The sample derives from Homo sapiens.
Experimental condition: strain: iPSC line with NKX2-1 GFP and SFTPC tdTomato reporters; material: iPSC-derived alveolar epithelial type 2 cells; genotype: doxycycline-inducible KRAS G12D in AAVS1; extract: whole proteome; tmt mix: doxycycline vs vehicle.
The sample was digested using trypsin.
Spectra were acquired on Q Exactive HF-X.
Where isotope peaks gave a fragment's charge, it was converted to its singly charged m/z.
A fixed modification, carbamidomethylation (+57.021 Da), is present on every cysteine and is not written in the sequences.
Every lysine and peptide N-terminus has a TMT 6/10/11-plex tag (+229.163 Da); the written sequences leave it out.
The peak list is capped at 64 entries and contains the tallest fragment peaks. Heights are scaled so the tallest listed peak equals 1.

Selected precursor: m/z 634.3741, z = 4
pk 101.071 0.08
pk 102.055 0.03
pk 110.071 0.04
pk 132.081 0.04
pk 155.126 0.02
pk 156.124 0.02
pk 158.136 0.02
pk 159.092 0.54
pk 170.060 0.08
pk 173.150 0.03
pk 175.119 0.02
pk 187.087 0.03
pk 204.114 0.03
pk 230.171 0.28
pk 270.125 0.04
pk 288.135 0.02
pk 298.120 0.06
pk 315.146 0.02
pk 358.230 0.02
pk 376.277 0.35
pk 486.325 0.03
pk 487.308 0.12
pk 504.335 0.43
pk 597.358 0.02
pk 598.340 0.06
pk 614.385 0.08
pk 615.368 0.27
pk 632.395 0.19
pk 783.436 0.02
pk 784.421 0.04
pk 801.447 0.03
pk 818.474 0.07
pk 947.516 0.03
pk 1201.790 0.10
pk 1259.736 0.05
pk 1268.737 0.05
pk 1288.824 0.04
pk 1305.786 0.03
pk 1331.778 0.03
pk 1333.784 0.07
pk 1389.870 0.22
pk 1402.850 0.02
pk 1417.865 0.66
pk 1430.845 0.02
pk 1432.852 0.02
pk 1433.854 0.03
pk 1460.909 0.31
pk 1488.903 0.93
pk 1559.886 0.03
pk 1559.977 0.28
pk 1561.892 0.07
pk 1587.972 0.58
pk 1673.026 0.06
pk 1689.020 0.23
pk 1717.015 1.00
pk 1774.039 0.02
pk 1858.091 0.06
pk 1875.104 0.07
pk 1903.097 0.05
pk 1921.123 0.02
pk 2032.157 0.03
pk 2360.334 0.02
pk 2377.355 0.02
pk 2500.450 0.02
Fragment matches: y1 +K 376.28, y2 +Q 504.34, y3 +Q 632.40, y4 +W 818.47, y5 +E 947.52, b1 +Q 358.23, b4 +KKE 1201.79, b5 +S 1288.82, b6 +E 1417.87, b7 +A 1488.90, b8 +V 1587.97, b9 +E 1717.02, b10 +W 1903.10, y2-H2O 486.33, y2-NH3 487.31, y3-H2O 614.39, y3-NH3 615.37, y4-NH3 801.45, a6 1389.87, a7 1460.91, a8 1559.98, a9 1689.02, a10 1875.10, WQ internal 315.15, immonium Q 101.07, immonium E 102.06, immonium W 159.09, whole tag 230.17
Peptide: QKKESEAVEWQQK
P(correct): 0.99
Modified residues: only the fixed ones
Error: -0.1 ppm
Taxon: Homo sapiens
Measured neutral mass: 2533.467 Da